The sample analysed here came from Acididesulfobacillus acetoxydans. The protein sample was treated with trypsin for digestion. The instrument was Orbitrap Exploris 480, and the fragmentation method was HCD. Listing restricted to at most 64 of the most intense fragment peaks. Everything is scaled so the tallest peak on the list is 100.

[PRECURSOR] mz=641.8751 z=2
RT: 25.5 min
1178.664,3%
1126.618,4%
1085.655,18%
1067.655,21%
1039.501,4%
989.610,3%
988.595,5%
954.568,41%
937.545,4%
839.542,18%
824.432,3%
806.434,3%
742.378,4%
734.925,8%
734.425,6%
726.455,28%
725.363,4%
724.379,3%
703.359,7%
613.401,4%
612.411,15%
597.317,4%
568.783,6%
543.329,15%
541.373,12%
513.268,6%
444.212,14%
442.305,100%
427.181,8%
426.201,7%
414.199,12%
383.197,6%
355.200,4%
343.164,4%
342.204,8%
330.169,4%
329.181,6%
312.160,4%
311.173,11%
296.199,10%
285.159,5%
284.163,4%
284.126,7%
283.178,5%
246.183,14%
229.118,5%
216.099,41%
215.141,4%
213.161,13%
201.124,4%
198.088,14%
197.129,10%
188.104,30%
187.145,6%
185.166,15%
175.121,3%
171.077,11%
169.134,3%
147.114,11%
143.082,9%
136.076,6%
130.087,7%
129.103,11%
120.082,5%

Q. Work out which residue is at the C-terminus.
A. Lysine, K.

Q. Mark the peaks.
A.
m/z 147.114: y1 +K
m/z 246.183: y2 +V
m/z 442.305: y4 +PV
m/z 541.373: y5 +V
m/z 612.411: y6 +A
m/z 726.455: y7 +N
m/z 839.542: y8 +L
m/z 954.568: y9 +D
m/z 1067.655: y10 +L
m/z 216.099: b2 +NT
m/z 329.181: b3 +L
m/z 444.212: b4 +D
m/z 742.378: b7 +LNA
m/z 129.103: y1-H2O
m/z 130.087: y1-NH3
m/z 937.545: y9-NH3
m/z 198.088: b2-H2O
m/z 311.173: b3-H2O
m/z 312.160: b3-NH3
m/z 426.201: b4-H2O
m/z 427.181: b4-NH3
m/z 188.104: a2
m/z 169.134: internal VP-CO
m/z 187.145: internal TL-CO
m/z 197.129: internal VP
m/z 201.124: internal LD-CO
m/z 215.141: internal TL
m/z 229.118: internal LD
m/z 285.159: internal NAV
m/z 296.199: internal VPV
m/z 330.169: internal TLD
m/z 342.204: internal LDL
m/z 343.164: internal DLN
m/z 414.199: internal DLNA

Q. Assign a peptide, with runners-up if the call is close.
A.
- NTLDLNAVPVVK: high, 99%